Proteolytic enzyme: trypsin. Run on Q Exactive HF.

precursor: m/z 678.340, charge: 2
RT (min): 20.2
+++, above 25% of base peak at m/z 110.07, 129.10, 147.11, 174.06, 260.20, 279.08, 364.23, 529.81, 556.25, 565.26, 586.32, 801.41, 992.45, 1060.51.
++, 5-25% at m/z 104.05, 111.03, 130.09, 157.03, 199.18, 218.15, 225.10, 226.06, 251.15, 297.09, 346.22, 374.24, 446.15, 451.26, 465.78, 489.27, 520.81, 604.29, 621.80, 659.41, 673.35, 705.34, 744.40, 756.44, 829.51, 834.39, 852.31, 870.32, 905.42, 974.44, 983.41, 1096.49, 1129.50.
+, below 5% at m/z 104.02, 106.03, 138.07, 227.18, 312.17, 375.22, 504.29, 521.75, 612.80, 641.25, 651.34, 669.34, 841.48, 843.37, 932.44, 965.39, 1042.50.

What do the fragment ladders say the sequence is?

The precursor appears at m/z 678.340 with charge 2+; its neutral mass is 1354.665 Da.

y ladder as read from the C-terminus, with water plus a proton (19.018) as the base:
y1 147.11: +128.09 = K
y2 260.20: +113.09 = L/I
y3 375.22: +115.02 = D
y4 489.27: +114.05 = N
y5 604.29: +115.02 = D
y6 705.34: +101.05 = T
y7 834.39: +129.05 = E
y8 905.42: +71.03 = A
y9 992.45: +87.03 = S
y10 1129.50: +137.05 = H
Step from the final y ion to the whole peptide (MH+): 226.17 = a gap consistent with L/I + L/I

b ladder (N-terminus first), start = proton (1.007):
b2 227.18: +226.17 = a gap consistent with L/I + L/I
b3 364.23: +137.05 = H
b4 451.26: +87.03 = S
b6 651.34: +200.08 = possibly A + E, or C + P (order not shown)
b(n) 1096.49: +445.15 = an unresolved gap
Spacing between the final b ion and MH+ minus water: 241.17 = possibly K + L/I (order not shown)

Result: [226.17]HSAETDNDLK, incomplete where a mass is shown. L stands for leucine or isoleucine, which have the same mass.

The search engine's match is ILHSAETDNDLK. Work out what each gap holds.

226.17: IL, 226.168 by calculation
Peptide mass: 1354.673 Da (calculated).

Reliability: confident, 99%
Labelled peaks: y1+ (147.11) | y2+ (260.20) | y3+ (375.22) | y4+ (489.27) | y5+ (604.29) | y6+ (705.34) | y7+ (834.39) | y8+ (905.42) | y9+ (992.45) | y10+ (1129.50) | y10++ (565.26) | y11++ (621.80) | b2+ (227.18) | b3+ (364.23) | b4+ (451.26) | b6+ (651.34) | b10+ (1096.49) | y1-H2O+ (129.10) | y1-NH3+ (130.09) | y9-H2O+ (974.44) | y10-H2O++ (556.25) | y11-H2O++ (612.80) | b3-H2O+ (346.22) | b5-H2O+ (504.29) | a2+ (199.18) | precursor-H2O++ (669.34) | HS internal (225.10) | LH internal (251.15) | TDND internal (446.15) | imm(H) (110.07)